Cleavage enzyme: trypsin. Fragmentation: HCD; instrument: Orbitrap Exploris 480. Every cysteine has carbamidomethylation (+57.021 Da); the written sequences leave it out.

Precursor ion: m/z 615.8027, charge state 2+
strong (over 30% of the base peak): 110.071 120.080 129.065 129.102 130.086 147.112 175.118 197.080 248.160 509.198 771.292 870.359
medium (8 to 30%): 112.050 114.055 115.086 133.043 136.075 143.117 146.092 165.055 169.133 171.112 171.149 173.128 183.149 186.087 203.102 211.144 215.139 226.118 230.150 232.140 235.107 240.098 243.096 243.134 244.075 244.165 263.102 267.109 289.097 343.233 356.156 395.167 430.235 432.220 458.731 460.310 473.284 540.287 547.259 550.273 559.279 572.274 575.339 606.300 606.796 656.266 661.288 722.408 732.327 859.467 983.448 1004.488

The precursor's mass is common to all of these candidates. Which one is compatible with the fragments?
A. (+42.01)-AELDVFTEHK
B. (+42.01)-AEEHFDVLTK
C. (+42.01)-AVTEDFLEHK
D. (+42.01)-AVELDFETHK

B, which is (+42.01)-AEEHFDVLTK. In terms of matched b and y ions, the counts are 4 for A, 15 for B, 3 for C and 3 for D.

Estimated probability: 0.99
Explained peaks: 110.071 -> imm(H) | 114.055 -> b1 | 120.080 -> imm(F) | 129.102 -> y1-H2O | 130.086 -> y1-NH3 | 147.112 -> y1 | 215.139 -> internal LT | 230.150 -> y2-H2O | 235.107 -> internal FD-CO | 243.096 -> b2 | 248.160 -> y2 | 263.102 -> internal FD | 267.109 -> internal EH | 343.233 -> y3-H2O | 430.235 -> y7++ | 460.310 -> y4 | 509.198 -> b4 | 550.273 -> y9-H2O++ | 559.279 -> y9++ | 575.339 -> y5 | 606.796 -> p-H2O++ | 656.266 -> b5 | 722.408 -> y6 | 771.292 -> b6 | 859.467 -> y7 | 870.359 -> b7 | 983.448 -> b8